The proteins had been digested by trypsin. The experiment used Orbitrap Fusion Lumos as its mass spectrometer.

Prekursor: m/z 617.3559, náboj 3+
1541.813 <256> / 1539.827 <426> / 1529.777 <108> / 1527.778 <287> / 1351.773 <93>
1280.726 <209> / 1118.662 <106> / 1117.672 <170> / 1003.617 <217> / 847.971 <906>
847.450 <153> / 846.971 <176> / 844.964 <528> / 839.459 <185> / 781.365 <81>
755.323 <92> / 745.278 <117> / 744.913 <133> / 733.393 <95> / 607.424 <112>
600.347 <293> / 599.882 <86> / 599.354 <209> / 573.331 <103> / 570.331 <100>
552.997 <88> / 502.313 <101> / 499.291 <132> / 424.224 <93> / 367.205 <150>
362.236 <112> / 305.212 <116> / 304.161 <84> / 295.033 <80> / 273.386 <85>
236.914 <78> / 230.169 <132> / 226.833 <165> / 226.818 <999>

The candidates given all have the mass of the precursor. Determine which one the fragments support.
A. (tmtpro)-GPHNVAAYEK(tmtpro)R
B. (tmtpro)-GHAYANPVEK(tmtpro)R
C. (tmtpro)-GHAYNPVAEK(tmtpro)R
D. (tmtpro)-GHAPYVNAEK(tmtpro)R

The peptide is (tmtpro)-GHAYNPVAEK(tmtpro)R (C).

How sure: almost certain, 99%
Ions assigned: whole tag at 305.212 | b1 at 362.236 | b4++ at 367.205 | b5++ at 424.224 | b2 at 499.291 | y6++ at 502.313 | b3 at 570.331 | y2 at 607.424 | b4 at 733.393 | y10++ at 744.913 | b5 at 847.450 | y6 at 1003.617 | y7 at 1117.672 | y8 at 1280.726 | y9 at 1351.773